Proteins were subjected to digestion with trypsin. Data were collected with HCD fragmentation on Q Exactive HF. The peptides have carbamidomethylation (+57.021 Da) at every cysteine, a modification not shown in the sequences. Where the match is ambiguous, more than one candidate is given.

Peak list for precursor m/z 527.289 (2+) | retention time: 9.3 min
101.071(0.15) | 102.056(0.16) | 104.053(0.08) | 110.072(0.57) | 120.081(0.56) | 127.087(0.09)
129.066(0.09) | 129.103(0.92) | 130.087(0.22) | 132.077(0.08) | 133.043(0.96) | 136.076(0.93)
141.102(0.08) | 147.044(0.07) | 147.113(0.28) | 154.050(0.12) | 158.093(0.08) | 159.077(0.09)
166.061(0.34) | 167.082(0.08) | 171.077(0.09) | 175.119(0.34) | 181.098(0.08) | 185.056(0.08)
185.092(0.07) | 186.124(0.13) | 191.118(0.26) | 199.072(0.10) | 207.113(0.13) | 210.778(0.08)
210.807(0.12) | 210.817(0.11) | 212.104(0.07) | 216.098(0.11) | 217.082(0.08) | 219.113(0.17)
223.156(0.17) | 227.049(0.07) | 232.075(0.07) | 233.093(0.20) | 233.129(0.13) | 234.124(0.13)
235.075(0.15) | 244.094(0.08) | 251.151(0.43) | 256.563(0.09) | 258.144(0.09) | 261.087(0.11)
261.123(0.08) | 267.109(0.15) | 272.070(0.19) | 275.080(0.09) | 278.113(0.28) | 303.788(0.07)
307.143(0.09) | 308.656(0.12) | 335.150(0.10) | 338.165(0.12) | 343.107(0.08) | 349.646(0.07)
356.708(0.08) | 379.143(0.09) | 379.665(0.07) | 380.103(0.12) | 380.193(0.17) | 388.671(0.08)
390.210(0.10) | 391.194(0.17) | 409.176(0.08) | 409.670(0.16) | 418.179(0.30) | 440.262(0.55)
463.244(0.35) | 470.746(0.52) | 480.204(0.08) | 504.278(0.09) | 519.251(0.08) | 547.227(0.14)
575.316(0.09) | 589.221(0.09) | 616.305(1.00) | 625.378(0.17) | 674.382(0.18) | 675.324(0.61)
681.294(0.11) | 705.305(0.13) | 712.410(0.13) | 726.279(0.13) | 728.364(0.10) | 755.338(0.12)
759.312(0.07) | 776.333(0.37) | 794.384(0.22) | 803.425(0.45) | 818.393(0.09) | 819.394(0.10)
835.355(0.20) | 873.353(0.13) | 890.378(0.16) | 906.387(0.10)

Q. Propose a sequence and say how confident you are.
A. IHEVSNNIK (99%)

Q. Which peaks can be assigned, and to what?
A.
102.06  Imm-E
110.07  Imm-H
129.10  y1-H2O
130.09  y1-NH3
147.11  y1
223.16  a2
251.15  b2
380.19  b3
470.75  y8 2+
575.32  y5
674.38  y6
794.38  b7
803.43  y7

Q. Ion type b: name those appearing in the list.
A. b2, b3 and b7.